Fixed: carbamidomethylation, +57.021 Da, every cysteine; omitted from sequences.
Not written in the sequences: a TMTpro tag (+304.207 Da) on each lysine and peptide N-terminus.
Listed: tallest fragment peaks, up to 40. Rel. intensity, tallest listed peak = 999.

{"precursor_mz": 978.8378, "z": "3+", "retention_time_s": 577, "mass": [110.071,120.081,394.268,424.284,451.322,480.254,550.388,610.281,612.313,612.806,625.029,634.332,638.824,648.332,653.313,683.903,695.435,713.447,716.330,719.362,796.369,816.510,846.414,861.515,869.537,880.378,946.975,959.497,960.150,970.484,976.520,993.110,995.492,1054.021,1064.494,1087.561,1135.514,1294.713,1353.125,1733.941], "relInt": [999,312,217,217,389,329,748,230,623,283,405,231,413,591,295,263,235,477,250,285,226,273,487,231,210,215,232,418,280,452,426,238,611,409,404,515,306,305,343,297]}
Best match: FCFSIQHAAAGQEGLNADYVK [99%]
Formula: C119[13C]14H202N30[15N]4O38S
Share of listed intensity explained: 48%
Protein: Isoform 5 of CD99 antigen-like protein 2 (CD99L2, Q8TCZ2-5)
Organism: Homo sapiens
Observed mass: 2933.492 Da
Stretches of unproven order: F1-C2, F3-S4, G11-A17
Fragment assignments: 110.071 [imm. H] | 120.081 [imm. F] | 424.284 [a_1] | 451.322 [y_1] | 550.388 [y_2] | 612.313 [b_2] | 612.806 [b_7++] | 648.332 [b_8++] | 713.447 [y_3] | 719.362 [b_10++] | 846.414 [b_4] | 959.497 [b_5] | 1054.021 [b_17++] | 1087.561 [b_6] | 1294.713 [y_9-H2O]

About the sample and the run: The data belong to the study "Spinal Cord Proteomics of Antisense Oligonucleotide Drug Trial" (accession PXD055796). Sample: Homo sapiens. The protease here was trypsin. How were the spectra acquired? On Orbitrap Astral, using HCD.